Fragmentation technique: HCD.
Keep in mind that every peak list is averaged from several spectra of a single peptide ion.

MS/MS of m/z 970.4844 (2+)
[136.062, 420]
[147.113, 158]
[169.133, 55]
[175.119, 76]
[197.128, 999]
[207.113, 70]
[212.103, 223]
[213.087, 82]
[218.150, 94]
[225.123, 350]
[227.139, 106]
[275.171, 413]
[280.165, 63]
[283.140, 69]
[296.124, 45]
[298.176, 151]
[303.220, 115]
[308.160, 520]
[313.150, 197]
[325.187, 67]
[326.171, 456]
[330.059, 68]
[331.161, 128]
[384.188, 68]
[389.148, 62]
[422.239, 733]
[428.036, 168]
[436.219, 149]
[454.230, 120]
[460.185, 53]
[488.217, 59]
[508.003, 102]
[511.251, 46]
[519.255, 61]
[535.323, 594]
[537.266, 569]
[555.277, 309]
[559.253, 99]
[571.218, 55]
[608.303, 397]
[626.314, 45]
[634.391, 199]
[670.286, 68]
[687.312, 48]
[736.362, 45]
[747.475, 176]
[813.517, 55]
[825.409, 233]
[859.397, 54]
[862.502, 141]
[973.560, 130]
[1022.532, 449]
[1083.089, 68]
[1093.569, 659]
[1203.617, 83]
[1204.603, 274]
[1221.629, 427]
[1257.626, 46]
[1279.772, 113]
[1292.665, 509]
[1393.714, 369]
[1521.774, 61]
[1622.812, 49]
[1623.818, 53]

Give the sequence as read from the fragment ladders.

Given a precursor m/z of 970.4844 and a charge of 2+, the neutral mass equals 1938.954 Da.

y fragments, read from the C-terminus, starting with one water and one proton (19.018):
y1 147.113: +128.095 = K
y2 218.150: +71.037 = A
y3 275.171: +57.021 = G
y4 422.239: +147.068 = F
y5 535.323: +113.084 = L/I
y6 634.391: +99.068 = V
y7 747.475: +113.084 = L/I
y8 862.502: +115.027 = D
y? 1022.532: +160.030 = maybe C + G; order not shown
y? 1093.569: +71.037 = A
y? 1221.629: +128.060 = Q
y? 1292.665: +71.036 = A
y? 1393.714: +101.049 = T
y? 1521.774: +128.060 = Q
y? 1622.812: +101.038 = T
How far from the last y ion to MH+? 317.15 = a gap of unknown composition

These steps get as far as <gap 317.15>TQTAQA<gap 160.030>DLVLFGAK, leaving the gaps open. I and L are not distinguished.

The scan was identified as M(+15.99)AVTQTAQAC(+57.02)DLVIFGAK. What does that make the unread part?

317.15: M(+15.99)AV, 317.141 by calculation
160.030: C(+57.02), 160.031 by calculation
The peptide's calculated mass is 1938.954 Da.

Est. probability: 99%
Fragment matches: y1 (147.113), y2 (218.150), y3 (275.171), int. TQT-H2O (313.150), int. TQT (331.161), int. C(+57.02)DL (389.148), y4 (422.239), int. AC(+57.02)DL (460.185), int. C(+57.02)DLV (488.217), y5 (535.323), y6 (634.391), y7 (747.475), y8 (862.502), y9 (1022.532), y10 (1093.569), y11-H2O (1203.617), y11-NH3 (1204.603), y11 (1221.629), y12 (1292.665), y13 (1393.714), y14 (1521.774), y15 (1622.812), y15 M+1 (1623.818)